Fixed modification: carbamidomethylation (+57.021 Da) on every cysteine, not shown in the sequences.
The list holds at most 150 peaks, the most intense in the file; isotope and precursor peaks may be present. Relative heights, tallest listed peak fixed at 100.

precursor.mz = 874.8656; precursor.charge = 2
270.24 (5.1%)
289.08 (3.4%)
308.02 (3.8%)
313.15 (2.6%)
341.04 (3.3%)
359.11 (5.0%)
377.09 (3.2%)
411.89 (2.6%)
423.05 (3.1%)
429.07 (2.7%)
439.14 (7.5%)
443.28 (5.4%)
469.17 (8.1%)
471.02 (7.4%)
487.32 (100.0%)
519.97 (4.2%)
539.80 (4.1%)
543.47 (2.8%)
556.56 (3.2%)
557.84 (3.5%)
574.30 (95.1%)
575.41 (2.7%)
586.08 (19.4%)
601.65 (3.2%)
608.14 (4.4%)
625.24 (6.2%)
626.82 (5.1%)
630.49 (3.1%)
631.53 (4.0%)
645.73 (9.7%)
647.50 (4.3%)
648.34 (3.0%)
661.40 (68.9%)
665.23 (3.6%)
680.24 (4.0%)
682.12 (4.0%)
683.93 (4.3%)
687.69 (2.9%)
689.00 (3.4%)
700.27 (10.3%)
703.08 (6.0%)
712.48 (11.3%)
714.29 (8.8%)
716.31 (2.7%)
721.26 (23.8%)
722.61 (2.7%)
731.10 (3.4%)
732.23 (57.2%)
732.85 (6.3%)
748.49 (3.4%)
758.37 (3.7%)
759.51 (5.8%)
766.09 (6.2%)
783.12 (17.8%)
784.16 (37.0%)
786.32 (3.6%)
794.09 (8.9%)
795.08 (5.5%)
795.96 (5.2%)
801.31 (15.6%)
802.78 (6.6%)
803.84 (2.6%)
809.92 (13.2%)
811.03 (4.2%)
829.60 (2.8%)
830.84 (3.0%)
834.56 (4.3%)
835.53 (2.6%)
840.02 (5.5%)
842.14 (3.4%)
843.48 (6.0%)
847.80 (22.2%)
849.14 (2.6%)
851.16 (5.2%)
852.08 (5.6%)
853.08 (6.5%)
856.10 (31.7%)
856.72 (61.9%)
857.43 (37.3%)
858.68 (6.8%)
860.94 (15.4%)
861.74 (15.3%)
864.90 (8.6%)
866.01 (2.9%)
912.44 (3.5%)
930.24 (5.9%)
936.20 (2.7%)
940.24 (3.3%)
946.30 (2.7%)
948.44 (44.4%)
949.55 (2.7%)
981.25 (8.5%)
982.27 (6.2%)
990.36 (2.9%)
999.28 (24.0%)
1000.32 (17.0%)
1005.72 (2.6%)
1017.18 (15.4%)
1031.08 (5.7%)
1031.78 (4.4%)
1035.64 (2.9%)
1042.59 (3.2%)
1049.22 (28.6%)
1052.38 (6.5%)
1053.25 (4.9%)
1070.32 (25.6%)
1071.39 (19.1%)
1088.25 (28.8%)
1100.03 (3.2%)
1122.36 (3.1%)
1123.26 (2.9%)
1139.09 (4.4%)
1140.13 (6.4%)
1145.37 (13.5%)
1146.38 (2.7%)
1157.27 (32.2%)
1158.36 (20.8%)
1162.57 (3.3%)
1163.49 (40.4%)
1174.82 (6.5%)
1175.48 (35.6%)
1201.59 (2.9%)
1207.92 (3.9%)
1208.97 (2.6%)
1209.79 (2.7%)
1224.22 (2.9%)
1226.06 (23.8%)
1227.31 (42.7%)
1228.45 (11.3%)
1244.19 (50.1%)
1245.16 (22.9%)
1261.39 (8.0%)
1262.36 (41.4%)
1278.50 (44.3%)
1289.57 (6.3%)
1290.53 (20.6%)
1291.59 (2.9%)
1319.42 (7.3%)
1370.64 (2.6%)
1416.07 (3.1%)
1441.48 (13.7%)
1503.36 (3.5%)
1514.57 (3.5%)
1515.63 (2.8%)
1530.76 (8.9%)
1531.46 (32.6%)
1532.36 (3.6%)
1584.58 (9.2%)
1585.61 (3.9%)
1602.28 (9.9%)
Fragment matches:
- 487.32: y5
- 574.30: y6
- 661.40: y7
- 732.23: y8
- 948.44: y10
- 1278.50: y13
- 1262.36: b12
- 1163.49: y12
- 784.16: b7-NH3
- 1175.48: b11
- 1531.46: b15
- 1088.25: b10
- 1049.22: y11
- 1070.32: b10-H2O
- 999.28: b9-H2O
- 721.26: y14++
- 586.08: b5
- 783.12: b7-H2O
- 801.31: b7
- 1017.18: b9
- 1441.48: y14
- 1145.37: y12-H2O
- 712.48: y14-H2O++
- 700.27: b6
- 1584.58: b16-H2O
- 714.29: y8-H2O
- 469.17: y5-H2O
- 471.02: b4
- 682.12: b6-H2O
- 308.02: b3
- 1532.36: b15 isotope
- 1514.57: b15-NH3
- 1515.63: b15-NH3 isotope
- 575.41: y6 isotope
- 949.55: y10 isotope
Candidates, best first:
  SGYYDNTSEASSPGDAK (99%)
Modifications: none; Elemental formula: C72H105N19O32; Error: -0.4 ppm; Intensity explained: 50%; Backbone bonds with an ion: 10 of 16

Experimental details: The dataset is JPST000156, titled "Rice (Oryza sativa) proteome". Source organism: Oryza sativa. The sample: material: undifferentiated cultured cells; extract: tryptic digest; fraction: SCX fraction 1. Proteolysis was carried out with trypsin. The spectra were recorded on LTQ Orbitrap. Fragments were measured at unit resolution, so match them within 0.5 m/z.